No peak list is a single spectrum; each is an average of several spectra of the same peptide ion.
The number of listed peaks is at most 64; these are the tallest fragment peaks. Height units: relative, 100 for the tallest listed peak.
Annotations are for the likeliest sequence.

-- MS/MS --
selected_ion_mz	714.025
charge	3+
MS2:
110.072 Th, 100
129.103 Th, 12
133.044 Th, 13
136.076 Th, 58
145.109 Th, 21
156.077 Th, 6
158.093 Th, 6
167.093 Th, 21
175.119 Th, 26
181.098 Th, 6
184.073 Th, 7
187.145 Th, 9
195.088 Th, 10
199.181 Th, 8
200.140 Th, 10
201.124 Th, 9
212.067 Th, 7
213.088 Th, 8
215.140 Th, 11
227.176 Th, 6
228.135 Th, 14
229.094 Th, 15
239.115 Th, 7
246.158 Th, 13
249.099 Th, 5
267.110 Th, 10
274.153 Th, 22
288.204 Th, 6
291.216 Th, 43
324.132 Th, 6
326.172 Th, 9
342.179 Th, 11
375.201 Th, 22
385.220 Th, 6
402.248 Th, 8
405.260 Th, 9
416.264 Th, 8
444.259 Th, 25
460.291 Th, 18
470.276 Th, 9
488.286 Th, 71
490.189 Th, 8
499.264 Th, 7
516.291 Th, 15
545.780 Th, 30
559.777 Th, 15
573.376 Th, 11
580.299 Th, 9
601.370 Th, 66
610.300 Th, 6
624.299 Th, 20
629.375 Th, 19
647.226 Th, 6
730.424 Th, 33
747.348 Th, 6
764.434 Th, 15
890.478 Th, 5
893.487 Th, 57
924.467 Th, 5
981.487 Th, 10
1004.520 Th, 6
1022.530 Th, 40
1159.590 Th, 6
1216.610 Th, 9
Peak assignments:
| m/z | ion |
|---|---|
| 175.12 | y1 +R |
| 288.20 | y2 +L |
| 402.25 | y3 +N |
| 516.29 | y4 +N |
| 629.38 | y5 +L |
| 730.42 | y6 +T |
| 893.49 | y7 +Y |
| 1022.53 | y8 +E |
| 1159.59 | y9 +H |
| 580.30 | y9++ |
| 1216.61 | y10 +G |
| 274.15 | b1 +[+144.1021]-E |
| 375.20 | b2 +T |
| 488.29 | b3 +L |
| 601.37 | b4 +I |
| 764.43 | b5 +Y |
| 924.47 | b6 +C[+57.0215] |
| 981.49 | b7 +G |
| 559.78 | b8++ +H |
| 624.30 | b9++ +E |
| 158.09 | y1-NH3 |
| 385.22 | y3-NH3 |
| 499.26 | y4-NH3 |
| 1004.52 | y8-H2O |
| 470.28 | b3-H2O |
| 747.35 | b11-H2O++ |
| 246.16 | a1 |
| 460.29 | a3 |
| 573.38 | a4 |
| 167.09 | GH-CO internal |
| 187.15 | TL-CO internal |
| 195.09 | GH internal |
| 199.18 | LI-CO internal |
| 200.14 | LN-CO internal |
| 215.14 | TL internal |
| 227.18 | LI internal |
| 228.14 | LN internal |
| 229.09 | NN internal |
| 239.12 | HE-CO internal |
| 249.10 | HE-H2O internal |
| 267.11 | HE internal |
| 324.13 | GHE internal |
| 342.18 | LNN internal |
| 110.07 | immonium H |
| 133.04 | immonium C(cam) |
| 136.08 | immonium Y |
| 145.11 | cleaved tag |
ID: [+144.1021]-ETLIYC[+57.0215]GHEYTLNNLR
Est. probability: 0.99
Formula: C91[13C]3H146N25[15N]O29S | Calculated monoisotopic mass: 2139.0541 Da | Explained intensity: 81% | Bonds covered: 15 of 15 | Order not shown by the fragments: none

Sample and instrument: Biological source: Plasmodium falciparum. Fragmentation = HCD.